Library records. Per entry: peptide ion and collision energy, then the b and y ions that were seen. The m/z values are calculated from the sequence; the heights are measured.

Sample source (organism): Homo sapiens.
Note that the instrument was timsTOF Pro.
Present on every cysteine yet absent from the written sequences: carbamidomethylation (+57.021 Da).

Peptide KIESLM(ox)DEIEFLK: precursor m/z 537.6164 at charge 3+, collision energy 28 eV
458.261 : 700 b4
536.308 : 999 y4
571.345 : 467 b5
649.392 : 460 y5
685.331 : 955 y11^2
778.435 : 372 y6
833.407 : 445 b7
893.461 : 561 y7
962.450 : 452 b8
1040.497 : 496 y8
1351.645 : 226 b11

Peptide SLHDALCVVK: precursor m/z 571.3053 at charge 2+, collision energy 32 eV
246.181 : 280 y2
338.182 : 590 b3
345.250 : 255 y3
453.209 : 522 b4
505.280 : 264 y4
524.246 : 192 b5
618.364 : 359 y5
637.330 : 387 b6
689.401 : 527 y6
797.361 : 893 b7
804.428 : 999 y7
896.429 : 357 b8
941.487 : 504 y8
995.498 : 278 b9

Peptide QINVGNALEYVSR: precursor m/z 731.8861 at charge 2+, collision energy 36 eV
242.150 : 448 b2
356.193 : 795 b3
361.219 : 614 y3
455.261 : 700 b4
524.283 : 71 y4
653.325 : 999 y5
697.363 : 488 b7
766.409 : 700 y6
837.446 : 378 y7
951.489 : 362 y8
1008.511 : 700 y9
1107.579 : 496 y10
1221.622 : 315 y11
1334.706 : 417 y12

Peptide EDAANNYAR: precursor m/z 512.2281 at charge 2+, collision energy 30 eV
245.077 : 125 b2
246.156 : 104 y2
316.114 : 191 b3
387.151 : 95 b4
409.219 : 270 y3
501.194 : 66 b5
523.262 : 320 y4
637.305 : 999 y5
708.342 : 913 y6
779.379 : 396 y7
894.406 : 257 y8

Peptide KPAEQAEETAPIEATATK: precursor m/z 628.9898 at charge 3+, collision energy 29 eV
415.735 : 999 y8^2
733.409 : 329 y7
754.373 : 422 b7
830.462 : 459 y8
984.463 : 329 b9
1055.500 : 434 b10